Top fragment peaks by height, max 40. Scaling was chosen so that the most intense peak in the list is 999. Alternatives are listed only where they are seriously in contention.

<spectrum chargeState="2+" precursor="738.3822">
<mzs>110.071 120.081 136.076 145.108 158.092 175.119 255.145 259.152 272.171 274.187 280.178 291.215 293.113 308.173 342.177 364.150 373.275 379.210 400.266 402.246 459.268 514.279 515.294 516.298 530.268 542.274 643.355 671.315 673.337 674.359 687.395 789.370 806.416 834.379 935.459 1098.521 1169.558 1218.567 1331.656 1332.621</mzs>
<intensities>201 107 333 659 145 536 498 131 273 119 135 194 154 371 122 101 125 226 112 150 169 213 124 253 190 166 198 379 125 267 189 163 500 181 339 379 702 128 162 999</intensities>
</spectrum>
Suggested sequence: [+144.1021]-LC[+57.0215]QQDWVVQR
Probability correct: 65%
Alternatives: none
Neutral mass: 1474.750 Da
Peak assignments: intact tag 145.108 | y1 175.119 | y5 687.395 | b5 789.370 | y3 402.246 | y1-NH3 158.092 | y9 1218.567

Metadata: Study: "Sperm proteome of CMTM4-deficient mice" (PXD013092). Source species: Mus musculus. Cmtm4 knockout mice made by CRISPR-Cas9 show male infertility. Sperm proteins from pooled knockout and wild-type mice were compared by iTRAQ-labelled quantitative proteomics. The sample: material: sperm; itraq mix: Cmtm4 knockout and wild type. Enzyme: trypsin. The peptides were measured on Q Exactive.